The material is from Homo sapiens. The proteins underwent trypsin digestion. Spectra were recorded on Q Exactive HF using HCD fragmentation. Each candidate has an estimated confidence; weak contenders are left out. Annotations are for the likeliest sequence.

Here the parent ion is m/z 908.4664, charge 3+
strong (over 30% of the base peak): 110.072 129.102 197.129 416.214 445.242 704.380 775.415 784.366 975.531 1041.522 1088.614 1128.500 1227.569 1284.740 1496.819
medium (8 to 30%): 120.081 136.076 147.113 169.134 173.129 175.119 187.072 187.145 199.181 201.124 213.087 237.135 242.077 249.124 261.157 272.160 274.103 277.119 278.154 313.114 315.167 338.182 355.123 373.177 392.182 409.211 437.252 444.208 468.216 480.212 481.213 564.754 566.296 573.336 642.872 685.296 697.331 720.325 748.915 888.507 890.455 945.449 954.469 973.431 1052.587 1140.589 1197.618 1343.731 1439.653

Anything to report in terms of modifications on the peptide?
Yes, it bears deamidation on N2.

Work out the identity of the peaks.
110.072 H immonium
129.102 y1-H2O
147.113 y1
169.134 VP-CO internal
173.129 LS-CO internal
187.072 b2
197.129 VP internal
201.124 LS internal
213.087 PD internal
237.135 HV internal
261.157 y2
272.160 SIA internal
274.103 b3
313.114 b4-H2O
338.182 SIH internal
409.211 VPDP internal
416.214 a5
437.252 SIHV internal
444.208 b5
445.242 y4
564.754 b11^2+
573.336 y5
642.872 y12^2+
704.380 y6
720.325 b14^2+
748.915 y14^2+
775.415 y7
888.507 y8
973.431 b10-H2O
975.531 y9
1088.614 y10
1128.500 b11
1140.589 y21^2+
1227.569 b12
1284.740 y12
1439.653 b14
1496.819 y14

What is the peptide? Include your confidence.
1. AN[Deamidated]SGLSMESIHVPDPVISIAMKPSNK, probability 98%